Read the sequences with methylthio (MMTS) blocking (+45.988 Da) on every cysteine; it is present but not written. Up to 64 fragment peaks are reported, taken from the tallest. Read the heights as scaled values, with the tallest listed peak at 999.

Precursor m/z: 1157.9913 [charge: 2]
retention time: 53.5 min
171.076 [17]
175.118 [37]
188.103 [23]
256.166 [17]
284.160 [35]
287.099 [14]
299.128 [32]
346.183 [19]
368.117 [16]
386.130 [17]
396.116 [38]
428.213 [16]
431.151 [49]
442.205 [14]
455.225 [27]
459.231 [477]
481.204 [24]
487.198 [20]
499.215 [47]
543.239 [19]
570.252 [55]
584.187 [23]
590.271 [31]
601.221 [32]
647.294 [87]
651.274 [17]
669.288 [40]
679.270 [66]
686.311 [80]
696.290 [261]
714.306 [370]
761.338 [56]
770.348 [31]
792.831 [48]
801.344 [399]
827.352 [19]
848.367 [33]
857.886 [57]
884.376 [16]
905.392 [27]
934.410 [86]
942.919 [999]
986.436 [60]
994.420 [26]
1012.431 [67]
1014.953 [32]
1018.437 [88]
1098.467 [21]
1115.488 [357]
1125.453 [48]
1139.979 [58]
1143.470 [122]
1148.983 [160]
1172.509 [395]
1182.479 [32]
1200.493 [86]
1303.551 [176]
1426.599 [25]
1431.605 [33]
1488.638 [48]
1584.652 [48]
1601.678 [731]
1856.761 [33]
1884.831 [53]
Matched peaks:
| m/z | ion |
|---|---|
| 171.076 | int P[Oxidation]G |
| 175.118 | y1 |
| 284.160 | int P[Oxidation]GL |
| 287.099 | b3 |
| 346.183 | y3 |
| 431.151 | b5 |
| 442.205 | y4-NH3 |
| 459.231 | y4 |
| 487.198 | int P[Oxidation]GQMG |
| 590.271 | y5 |
| 601.221 | b7 |
| 647.294 | y6 |
| 686.311 | a8 |
| 696.290 | b8-H2O |
| 714.306 | b8 |
| 761.338 | y7 |
| 792.831 | y16-NH3 2+ |
| 801.344 | y16 2+ |
| 827.352 | b9 |
| 848.367 | y8 |
| 857.886 | y17 2+ |
| 884.376 | b10 |
| 905.392 | y9 |
| 934.410 | y19-NH3 2+ |
| 942.919 | y19 2+ |
| 986.436 | y20 2+ |
| 994.420 | b11-H2O |
| 1012.431 | b11 |
| 1014.953 | y21 2+ |
| 1018.437 | y10 |
| 1098.467 | y11-NH3 |
| 1115.488 | y11 |
| 1125.453 | b12-H2O |
| 1143.470 | b12 |
| 1148.983 | precursor-H2O 2+ |
| 1172.509 | y12 |
| 1182.479 | b13-H2O |
| 1200.493 | b13 |
| 1303.551 | y13 |
| 1431.605 | y14 |
| 1488.638 | y15 |
| 1584.652 | y16-NH3 |
| 1601.678 | y16 |
| 1856.761 | b20 |
| 1884.831 | y19 |
Match: GNDGSP[Oxidation]GLP[Oxidation]GQMGPP[Oxidation]GSNGMP[Oxidation]GNR
Probability: 75%
Measured neutral mass: 2313.968 Da

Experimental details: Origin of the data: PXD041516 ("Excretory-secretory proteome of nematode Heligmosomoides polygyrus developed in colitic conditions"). Sample organism: Heligmosomoides polygyrus bakeri. The sample: material: excretory-secretory products; time: L4 stage (6 days post infection). The digest was prepared with trypsin. Acquired on LTQ Orbitrap Elite.